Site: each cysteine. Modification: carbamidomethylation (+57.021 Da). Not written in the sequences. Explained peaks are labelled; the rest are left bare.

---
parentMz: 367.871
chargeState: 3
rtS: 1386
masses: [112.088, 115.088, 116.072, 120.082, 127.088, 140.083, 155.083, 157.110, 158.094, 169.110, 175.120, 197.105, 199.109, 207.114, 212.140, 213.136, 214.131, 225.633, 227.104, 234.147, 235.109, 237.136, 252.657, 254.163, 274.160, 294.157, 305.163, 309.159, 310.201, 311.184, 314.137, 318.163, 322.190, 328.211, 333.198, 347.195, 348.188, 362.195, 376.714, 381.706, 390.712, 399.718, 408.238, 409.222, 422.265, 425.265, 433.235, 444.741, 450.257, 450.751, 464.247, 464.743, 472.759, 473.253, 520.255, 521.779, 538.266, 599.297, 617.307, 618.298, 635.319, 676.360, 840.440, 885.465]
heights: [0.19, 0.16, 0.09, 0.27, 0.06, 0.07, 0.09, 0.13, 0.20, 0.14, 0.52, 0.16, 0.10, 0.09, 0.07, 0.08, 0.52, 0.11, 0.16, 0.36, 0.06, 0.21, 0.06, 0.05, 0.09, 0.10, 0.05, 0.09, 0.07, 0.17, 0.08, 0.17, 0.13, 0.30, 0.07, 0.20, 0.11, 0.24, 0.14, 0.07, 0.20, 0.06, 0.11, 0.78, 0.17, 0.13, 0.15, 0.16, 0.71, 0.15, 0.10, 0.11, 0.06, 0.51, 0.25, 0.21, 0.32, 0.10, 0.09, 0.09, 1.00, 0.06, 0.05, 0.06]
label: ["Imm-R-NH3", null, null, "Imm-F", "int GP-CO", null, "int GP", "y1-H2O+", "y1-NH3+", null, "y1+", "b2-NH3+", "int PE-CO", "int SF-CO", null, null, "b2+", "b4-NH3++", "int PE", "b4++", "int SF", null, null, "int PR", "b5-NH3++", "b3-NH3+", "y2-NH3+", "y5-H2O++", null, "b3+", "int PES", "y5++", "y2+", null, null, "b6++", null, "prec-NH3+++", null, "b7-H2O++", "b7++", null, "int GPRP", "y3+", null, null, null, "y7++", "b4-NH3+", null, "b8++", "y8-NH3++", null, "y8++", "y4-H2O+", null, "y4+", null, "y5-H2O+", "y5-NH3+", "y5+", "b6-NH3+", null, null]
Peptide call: RGPRPESFR 99%
Mods: none
Elemental formula: C47H76N18O13
Calculated monoisotopic mass: 1100.5839 Da
Share of listed intensity explained: 77%
Protein match: Protocadherin-20 (PCDH20, Q8N6Y1)
Protein's organism: Homo sapiens
Order not shown by the fragments: none

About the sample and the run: Biological source: Homo sapiens. enzyme=trypsin. Ions fragmented via HCD.